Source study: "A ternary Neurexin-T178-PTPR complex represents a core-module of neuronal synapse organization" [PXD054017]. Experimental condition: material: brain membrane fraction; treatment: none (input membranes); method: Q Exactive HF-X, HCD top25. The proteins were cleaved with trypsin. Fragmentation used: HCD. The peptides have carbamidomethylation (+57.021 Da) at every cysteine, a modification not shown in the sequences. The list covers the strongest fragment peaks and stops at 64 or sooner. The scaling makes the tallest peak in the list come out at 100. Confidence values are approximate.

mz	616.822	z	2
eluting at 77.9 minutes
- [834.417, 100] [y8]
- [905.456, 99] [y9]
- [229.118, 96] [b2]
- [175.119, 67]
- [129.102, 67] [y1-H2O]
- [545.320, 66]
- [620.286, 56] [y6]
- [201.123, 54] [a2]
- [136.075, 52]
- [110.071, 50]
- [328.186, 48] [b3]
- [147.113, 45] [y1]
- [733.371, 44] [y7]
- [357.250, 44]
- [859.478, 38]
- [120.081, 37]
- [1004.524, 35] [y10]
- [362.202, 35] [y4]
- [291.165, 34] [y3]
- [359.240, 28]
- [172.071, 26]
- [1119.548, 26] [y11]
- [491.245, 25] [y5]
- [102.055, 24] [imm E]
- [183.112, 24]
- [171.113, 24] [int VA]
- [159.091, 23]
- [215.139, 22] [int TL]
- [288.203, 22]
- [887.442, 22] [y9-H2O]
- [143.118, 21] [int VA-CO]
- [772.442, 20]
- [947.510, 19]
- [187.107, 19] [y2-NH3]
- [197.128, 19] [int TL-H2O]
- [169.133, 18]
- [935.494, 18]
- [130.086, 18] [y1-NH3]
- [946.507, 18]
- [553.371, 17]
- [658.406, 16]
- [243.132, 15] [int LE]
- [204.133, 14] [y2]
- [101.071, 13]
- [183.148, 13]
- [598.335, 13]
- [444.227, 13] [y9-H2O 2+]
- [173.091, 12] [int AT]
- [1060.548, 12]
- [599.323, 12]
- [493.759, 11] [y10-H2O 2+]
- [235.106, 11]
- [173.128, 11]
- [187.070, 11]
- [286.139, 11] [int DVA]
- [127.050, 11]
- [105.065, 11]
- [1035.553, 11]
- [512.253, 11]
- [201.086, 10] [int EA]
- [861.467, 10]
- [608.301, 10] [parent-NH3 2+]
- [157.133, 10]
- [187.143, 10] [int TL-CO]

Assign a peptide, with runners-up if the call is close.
{"LDVATLEEASGK": "99%"}
Probably co-isolated: GNNSSNIWALR/2 at m/z 616.31, with b2 172.071, y1 175.119, y2 288.203, y3 359.240, y4 545.320, y5 658.406, y6 772.442, y7 859.478, y8 946.507, y9 1060.548